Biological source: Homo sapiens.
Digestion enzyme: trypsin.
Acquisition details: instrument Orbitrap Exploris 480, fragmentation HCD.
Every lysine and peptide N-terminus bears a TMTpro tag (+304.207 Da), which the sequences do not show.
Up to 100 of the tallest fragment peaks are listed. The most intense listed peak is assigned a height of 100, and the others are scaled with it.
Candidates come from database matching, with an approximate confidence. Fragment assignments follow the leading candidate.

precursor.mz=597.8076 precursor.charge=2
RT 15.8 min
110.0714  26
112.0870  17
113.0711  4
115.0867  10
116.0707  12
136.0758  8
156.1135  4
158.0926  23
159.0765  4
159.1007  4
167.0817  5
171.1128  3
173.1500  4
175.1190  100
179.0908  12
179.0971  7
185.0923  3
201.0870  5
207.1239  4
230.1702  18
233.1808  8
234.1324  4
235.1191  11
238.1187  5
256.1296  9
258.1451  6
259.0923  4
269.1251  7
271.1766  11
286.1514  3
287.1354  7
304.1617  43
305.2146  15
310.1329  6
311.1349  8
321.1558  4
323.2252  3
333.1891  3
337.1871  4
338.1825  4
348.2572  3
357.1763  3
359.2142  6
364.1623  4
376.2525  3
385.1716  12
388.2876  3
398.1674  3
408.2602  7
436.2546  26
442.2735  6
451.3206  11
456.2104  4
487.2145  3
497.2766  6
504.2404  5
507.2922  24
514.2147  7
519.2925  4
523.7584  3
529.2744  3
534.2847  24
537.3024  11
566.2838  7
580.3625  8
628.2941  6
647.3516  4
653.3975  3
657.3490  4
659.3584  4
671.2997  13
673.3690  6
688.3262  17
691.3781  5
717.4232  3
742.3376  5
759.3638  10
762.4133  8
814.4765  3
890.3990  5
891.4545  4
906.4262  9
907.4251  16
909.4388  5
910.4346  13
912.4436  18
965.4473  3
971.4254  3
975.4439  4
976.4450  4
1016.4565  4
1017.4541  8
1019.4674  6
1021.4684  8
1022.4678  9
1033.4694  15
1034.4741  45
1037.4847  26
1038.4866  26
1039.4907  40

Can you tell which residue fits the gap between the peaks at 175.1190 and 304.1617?
A difference of 129.0427 is observed; it matches glutamate (E), residue mass 129.0426.

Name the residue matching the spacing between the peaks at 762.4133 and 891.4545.
The gap equals 129.0412 and corresponds to glutamate (E), which has a residue mass of 129.0426.

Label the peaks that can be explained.
175.1190 is y1, 304.1617 is y2, 504.2404 is y4, 688.3262 is y6, 759.3638 is y7, 436.2546 is b1, 507.2922 is b2, 691.3781 is b4, 762.4133 is b5, 891.4545 is b6, 158.0926 is y1-17, 286.1514 is y2-18, 287.1354 is y2-17, 487.2145 is y4-17, 671.2997 is y6-17, 742.3376 is y7-17, 673.3690 is b4-18, 408.2602 is a1, 238.1187 is int(APS-18), 256.1296 is int(APS), 385.1716 is int(PSAE), 514.2147 is int(PSAEE), 112.0870 is immonium R-17, 305.2146 is tag ion

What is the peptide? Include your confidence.
MAPSAEER
Chance of being right: 99%
Alternatives: none

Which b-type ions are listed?
b1, b2, b4, b5 and b6.

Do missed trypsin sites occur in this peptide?
No site was missed.

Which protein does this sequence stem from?
Acyl-coenzyme A thioesterase 9, mitochondrial (ACOT9, Q9Y305), residues 251 to 258.